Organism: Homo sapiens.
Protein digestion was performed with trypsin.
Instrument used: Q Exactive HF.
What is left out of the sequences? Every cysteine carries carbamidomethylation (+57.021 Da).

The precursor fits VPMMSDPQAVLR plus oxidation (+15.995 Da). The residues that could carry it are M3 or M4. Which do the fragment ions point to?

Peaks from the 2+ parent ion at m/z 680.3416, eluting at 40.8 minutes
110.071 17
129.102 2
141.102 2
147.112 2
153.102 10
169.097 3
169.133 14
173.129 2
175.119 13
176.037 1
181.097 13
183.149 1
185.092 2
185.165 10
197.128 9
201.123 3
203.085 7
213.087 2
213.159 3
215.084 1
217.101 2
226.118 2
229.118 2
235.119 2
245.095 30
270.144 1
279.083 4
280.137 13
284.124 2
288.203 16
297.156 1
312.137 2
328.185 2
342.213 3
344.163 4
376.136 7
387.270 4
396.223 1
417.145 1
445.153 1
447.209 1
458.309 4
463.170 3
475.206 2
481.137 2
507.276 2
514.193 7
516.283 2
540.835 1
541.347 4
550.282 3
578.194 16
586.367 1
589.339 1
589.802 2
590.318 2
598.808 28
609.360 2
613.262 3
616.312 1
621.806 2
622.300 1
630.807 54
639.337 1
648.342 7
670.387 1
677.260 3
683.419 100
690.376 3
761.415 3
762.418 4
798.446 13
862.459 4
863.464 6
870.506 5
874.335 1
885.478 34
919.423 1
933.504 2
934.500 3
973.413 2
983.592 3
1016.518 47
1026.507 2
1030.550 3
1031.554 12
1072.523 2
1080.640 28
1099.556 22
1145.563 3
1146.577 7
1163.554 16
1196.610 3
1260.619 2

b3 at 344.163 and y9 at 1016.518 can be explained by M3 but not by M4. The modified site is M3, giving VPM[+15.9949]MSDPQAVLR.

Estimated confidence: 99%
Assignments:
ion	m/z
a2	169.133
y1	175.119
int DP-CO	185.092
b2	197.128
int DP	213.087
int PM[+15.9949]-CO	217.101
int PQ	226.118
int PM[+15.9949]	245.095
int M[+15.9949]M	279.083
y2	288.203
int PQA	297.156
y6^2+	342.213
b3	344.163
int PM[+15.9949]M	376.136
y3	387.270
int PQAV	396.223
a4	447.209
y4	458.309
int PM[+15.9949]MS	463.170
b4	475.206
int PM[+15.9949]MSD	578.194
y5	586.367
y11-CH4SO^2+	598.808
b6-CH4SO	613.262
y11-H2O^2+	621.806
y11^2+	630.807
prec-CH4SO^2+	648.342
b6	677.260
y6	683.419
y7	798.446
y8	885.478
b9	973.413
y9	1016.518
y10-CH4SO	1099.556
y10	1163.554
y11-CH4SO	1196.610
Likely also present: VIDPATATSVDLR (2+), giving b2 213.159, b3 328.185, y6 690.376, y7 761.415, y8 862.459, y9 933.504, y10 1030.550